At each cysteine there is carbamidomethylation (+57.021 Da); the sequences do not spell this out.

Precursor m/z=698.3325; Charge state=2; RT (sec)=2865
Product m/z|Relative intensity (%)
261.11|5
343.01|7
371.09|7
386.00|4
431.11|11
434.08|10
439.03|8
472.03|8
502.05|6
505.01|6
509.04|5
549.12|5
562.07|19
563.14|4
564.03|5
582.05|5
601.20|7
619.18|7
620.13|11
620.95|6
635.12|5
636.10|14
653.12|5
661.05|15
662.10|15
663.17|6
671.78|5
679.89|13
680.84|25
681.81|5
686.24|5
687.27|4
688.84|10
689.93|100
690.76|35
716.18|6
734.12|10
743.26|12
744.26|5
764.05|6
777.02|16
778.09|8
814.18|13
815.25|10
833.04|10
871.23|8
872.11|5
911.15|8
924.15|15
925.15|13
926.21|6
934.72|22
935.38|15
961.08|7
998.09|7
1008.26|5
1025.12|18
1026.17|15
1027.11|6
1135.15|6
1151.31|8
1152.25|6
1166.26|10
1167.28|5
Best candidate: GVDVTFDCAGLNK (confidence 99%)
Mods: only the fixed ones
Formula: C59H94N16O21S
Theoretical neutral mass: 1394.6500 Da
Matched intensity: 42%
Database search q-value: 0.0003
Stretches of unproven order: G1-V2, D3-V4, G10-L11, N12-K13
Identified fragments:
m/z 261.11: y2+ +NK
m/z 431.11: y4+ +GL
m/z 502.05: y5+ +A
m/z 662.10: y6+ +C
m/z 777.02: y7+ +D
m/z 924.15: y8+ +F
m/z 1025.12: y9+ +T
m/z 620.13: y11++ +DV
m/z 371.09: b4+
m/z 472.03: b5+ +T
m/z 619.18: b6+ +F
m/z 734.12: b7+ +D
m/z 1135.15: b11+
m/z 1008.26: y9-NH3+
m/z 601.20: b6-H2O+
m/z 716.18: b7-H2O+
m/z 343.01: a4+
m/z 689.93: parent-NH3++
m/z 663.17: y6+ 13C
m/z 778.09: y7+ 13C
m/z 1026.17: y9+ 13C

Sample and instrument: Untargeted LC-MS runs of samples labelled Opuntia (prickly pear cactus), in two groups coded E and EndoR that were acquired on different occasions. Proteolysis: trypsin. Precursor fragmentation: CID. Expect fragment mass errors of up to 0.5 m/z.